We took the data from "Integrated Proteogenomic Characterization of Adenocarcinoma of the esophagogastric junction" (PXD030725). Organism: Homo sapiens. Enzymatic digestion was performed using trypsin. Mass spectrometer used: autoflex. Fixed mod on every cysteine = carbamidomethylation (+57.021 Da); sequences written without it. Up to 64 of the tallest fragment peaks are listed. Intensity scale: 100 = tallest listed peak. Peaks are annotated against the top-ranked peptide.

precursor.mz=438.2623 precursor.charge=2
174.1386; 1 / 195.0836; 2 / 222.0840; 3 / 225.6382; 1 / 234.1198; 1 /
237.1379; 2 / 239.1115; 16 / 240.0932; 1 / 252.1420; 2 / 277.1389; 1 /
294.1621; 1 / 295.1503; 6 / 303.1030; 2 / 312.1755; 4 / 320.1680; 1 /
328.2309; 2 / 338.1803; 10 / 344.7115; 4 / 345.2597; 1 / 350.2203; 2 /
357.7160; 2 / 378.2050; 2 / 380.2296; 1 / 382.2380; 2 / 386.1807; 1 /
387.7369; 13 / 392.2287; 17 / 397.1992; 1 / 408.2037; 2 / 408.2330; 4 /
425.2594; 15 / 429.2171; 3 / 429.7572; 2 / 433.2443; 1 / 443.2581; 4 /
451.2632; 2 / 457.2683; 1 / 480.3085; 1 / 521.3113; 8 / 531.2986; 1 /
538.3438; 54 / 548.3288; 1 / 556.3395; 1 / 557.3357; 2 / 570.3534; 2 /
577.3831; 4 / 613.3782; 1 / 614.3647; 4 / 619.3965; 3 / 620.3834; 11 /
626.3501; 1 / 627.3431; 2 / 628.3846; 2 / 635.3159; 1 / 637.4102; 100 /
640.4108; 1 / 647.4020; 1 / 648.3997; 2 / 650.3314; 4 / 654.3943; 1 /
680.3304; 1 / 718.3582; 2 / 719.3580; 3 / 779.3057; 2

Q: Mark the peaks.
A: 312.18 y2 +HR, 425.26 y3 +L, 538.34 y4 +L, 637.41 y5 +V, 387.74 y6²⁺ +H, 239.11 b2 +TH, 338.18 b3 +V, 451.26 b4 +L, 295.15 y2-NH3, 408.23 y3-NH3, 521.31 y4-NH3, 620.38 y5-NH3, 320.17 b3-H2O

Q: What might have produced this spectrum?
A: THVLLHR [confident, 99%]